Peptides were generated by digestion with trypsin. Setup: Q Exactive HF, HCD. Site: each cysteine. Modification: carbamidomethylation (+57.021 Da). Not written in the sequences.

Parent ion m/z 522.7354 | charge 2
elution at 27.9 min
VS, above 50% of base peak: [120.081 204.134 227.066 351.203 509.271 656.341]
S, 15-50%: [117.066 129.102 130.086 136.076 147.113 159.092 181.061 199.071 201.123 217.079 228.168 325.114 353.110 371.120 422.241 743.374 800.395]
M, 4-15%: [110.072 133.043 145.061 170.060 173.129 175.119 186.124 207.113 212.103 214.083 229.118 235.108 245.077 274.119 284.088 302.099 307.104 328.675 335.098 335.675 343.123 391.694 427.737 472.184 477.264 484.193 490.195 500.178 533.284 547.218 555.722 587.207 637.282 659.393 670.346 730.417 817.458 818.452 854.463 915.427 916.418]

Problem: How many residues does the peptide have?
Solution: The peptide is 10 residues long.

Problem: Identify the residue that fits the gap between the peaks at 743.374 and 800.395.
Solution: They sit 57.021 apart, and that matches glycine (G) (residue mass 57.021).

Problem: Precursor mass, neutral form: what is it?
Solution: 1043.456 Da, calculated as (m/z − 1.00728) × 2.

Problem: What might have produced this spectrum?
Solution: {"EDGSFSAFGK": 0.99}

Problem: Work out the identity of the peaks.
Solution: y1+ (147.11) | y2+ (204.13) | y3+ (351.20) | y4+ (422.24) | y5+ (509.27) | y6+ (656.34) | y6++ (328.68) | y7+ (743.37) | y8+ (800.40) | y9+ (915.43) | b2+ (245.08) | b3+ (302.10) | y1-H2O+ (129.10) | y1-NH3+ (130.09) | y2-H2O+ (186.12) | y8-H2O++ (391.69) | b2-H2O+ (227.07) | b3-H2O+ (284.09) | b4-H2O+ (371.12) | a2+ (217.08) | internal-GS-CO (117.07) | internal-GS (145.06) | internal-SF-CO (207.11) | internal-SF (235.11) | immonium F (120.08)

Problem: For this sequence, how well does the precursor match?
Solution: That is an error of +0.2 ppm, since the calculated m/z is 522.7353.

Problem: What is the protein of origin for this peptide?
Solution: CD109 antigen (CD109, A0A3Q2H3X2), residues 1045 to 1054.